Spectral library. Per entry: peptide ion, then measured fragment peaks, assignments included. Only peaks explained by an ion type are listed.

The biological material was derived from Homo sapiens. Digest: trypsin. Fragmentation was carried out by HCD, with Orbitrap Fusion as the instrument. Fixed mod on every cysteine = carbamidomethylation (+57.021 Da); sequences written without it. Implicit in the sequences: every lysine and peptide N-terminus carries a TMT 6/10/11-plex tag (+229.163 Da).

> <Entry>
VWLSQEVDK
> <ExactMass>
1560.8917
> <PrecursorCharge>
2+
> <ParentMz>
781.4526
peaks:
159.091,11 [imm(W)];
230.169,100 [tag ion];
301.243,28 [a1];
329.237,43 [b1];
376.274,46 [y1];
487.321,6 [a2];
491.302,11 [y2];
515.317,27 [b2];
590.369,10 [y3];
600.405,4 [a3];
628.402,13 [b3];
715.432,8 [b4];
719.413,8 [y4];
843.494,6 [b5];
934.502,20 [y6];
972.532,9 [b6];
1047.579,8 [y7];
1186.625,9 [b8];
1233.664,14 [y8]
Conf.: 99%

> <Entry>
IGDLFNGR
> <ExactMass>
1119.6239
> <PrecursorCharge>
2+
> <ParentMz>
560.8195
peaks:
120.081,57 [imm(F)];
158.092,20 [y1-NH3];
175.119,30 [y1];
215.114,7 [y2-NH3];
230.170,87 [tag ion];
232.140,9 [y2];
286.140,9 [GDL internal];
315.259,18 [a1];
329.156,12 [y3-NH3];
343.253,16 [b1];
346.184,6 [y3];
400.277,8 [b2];
493.253,7 [y4];
515.302,100 [b3];
589.312,6 [y5-NH3];
606.334,70 [y5];
628.384,36 [b4];
721.366,4 [y6];
747.457,5 [a5];
775.455,13 [b5];
778.387,24 [y7];
889.498,7 [b6]
Conf.: 99%

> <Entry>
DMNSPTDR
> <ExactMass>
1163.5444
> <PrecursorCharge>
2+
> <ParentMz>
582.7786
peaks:
158.092,10 [y1-NH3];
175.118,100 [y1];
230.169,63 [tag ion];
273.118,8 [y2-NH3];
290.146,6 [y2];
314.136,4 [PTD internal];
345.196,26 [b1];
448.242,7 [a2];
471.219,15 [y4-NH3];
476.237,10 [b2];
488.245,8 [y4];
562.286,6 [a3];
575.277,6 [y5];
590.279,29 [b3];
649.312,14 [a4];
659.301,7 [b4-H2O];
677.311,32 [b4];
689.324,6 [y6];
820.357,29 [y7];
875.410,5 [b6]
Conf.: 99%